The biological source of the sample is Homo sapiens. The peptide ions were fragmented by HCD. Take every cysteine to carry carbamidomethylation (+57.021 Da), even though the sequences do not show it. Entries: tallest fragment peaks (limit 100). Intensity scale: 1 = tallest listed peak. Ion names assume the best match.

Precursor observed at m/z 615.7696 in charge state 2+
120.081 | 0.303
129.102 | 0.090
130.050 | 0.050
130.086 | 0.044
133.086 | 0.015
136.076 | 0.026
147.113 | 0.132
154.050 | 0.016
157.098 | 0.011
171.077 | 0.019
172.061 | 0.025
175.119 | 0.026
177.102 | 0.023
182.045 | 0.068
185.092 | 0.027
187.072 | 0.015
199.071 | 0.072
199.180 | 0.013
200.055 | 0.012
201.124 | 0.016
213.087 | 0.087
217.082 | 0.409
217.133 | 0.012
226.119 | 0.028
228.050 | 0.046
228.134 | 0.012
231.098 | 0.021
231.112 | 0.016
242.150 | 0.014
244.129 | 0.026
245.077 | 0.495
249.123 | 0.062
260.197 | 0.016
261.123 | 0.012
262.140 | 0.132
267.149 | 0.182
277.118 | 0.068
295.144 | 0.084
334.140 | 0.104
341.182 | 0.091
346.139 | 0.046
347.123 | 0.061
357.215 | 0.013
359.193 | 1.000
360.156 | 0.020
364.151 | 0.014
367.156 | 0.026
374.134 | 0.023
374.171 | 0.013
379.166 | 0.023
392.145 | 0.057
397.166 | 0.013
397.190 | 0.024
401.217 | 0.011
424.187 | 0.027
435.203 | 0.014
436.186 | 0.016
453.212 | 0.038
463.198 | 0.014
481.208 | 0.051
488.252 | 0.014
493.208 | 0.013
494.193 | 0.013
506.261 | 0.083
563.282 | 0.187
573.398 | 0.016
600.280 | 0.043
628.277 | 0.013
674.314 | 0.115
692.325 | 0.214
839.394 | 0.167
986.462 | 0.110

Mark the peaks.
y1 147.11 | y2 262.14 | y3 359.19 | y4 506.26 | y5 563.28 | y6 692.33 | y7 839.39 | y8 986.46 | b2 245.08 | b3 392.15 | y1-18 129.10 | y1-17 130.09 | y2-18 244.13 | y3-18 341.18 | y4-18 488.25 | y6-18 674.31 | b2-17 228.05 | b3-18 374.13 | a2 217.08 | a3 364.15 | int. PD-28 185.09 | int. EG 187.07 | int. PD 213.09 | int. EF-28 249.12 | int. FF-28 267.15 | int. EF 277.12 | int. FF 295.14 | int. FEG 334.14 | int. FPD 360.16 | int. EFF 424.19 | int. FFEG 481.21 | imm. F 120.08

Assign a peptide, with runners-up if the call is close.
N[Deamidated]EFFEGFPDK - 99%